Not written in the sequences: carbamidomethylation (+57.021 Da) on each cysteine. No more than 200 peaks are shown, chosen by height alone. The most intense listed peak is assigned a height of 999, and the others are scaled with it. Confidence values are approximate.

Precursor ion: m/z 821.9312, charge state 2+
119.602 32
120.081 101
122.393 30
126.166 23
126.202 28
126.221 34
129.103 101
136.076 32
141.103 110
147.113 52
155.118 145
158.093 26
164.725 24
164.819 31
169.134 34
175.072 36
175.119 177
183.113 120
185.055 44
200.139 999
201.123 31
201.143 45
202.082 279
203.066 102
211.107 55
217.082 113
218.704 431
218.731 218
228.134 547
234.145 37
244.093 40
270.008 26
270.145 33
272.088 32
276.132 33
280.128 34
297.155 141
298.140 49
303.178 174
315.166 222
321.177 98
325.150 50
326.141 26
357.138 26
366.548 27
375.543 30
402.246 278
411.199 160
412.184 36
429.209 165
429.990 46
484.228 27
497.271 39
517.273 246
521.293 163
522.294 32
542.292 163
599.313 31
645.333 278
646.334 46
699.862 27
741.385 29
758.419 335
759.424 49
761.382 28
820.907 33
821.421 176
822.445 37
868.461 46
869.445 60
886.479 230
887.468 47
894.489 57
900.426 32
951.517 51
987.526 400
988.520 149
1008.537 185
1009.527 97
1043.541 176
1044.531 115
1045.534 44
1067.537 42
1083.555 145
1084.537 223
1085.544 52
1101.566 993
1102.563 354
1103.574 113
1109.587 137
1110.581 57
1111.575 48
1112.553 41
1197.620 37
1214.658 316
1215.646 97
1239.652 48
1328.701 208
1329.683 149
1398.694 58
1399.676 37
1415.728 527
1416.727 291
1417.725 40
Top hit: NISNINTQLQDVQR, 99%
PTMs: none
Intensity explained: 67%
Backbone bonds with an ion: 12 of 13
Precursor neutral mass: 1641.848 Da
Stretches of unproven order: N1-I2
Ions assigned:
y1: 175.119
y2: 303.178
y3: 402.246
y4: 517.273
y5: 645.333
y6: 758.419
y7: 886.479
y8: 987.526
y9: 1101.566
y10: 1214.658
y11: 1328.701
y12: 1415.728
b2: 228.134
b3: 315.166
b4: 429.209
b5: 542.292
y1-NH3: 158.093
y6-NH3: 741.385
y7-H2O: 868.461
y7-NH3: 869.445
y9-H2O: 1083.555
y9-NH3: 1084.537
y10-NH3: 1197.620
y10-NH3²⁺: 599.313
y12-NH3: 1398.694
y12-NH3²⁺: 699.862
b2-NH3: 211.107
b3-H2O: 297.155
b3-NH3: 298.140
b4-H2O: 411.199
b4-NH3: 412.184
a2: 200.139
int(IS-H2O): 183.113
int(IS): 201.123
int(SN): 202.082
int(QD): 244.093
a2+i: 201.143
y5+i: 646.334
y6+i: 759.424
y9-NH3+i: 1085.544
y9+i: 1102.563
y9+2i: 1103.574
y12+i: 1416.727
y12+2i: 1417.725

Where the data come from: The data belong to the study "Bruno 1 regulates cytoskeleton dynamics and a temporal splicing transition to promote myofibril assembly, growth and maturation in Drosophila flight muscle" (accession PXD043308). The sample under study is from Drosophila melanogaster. Experimental condition: material: flight muscle. Proteins were subjected to digestion with trypsin. Instrument and fragmentation method: Q Exactive HF, HCD.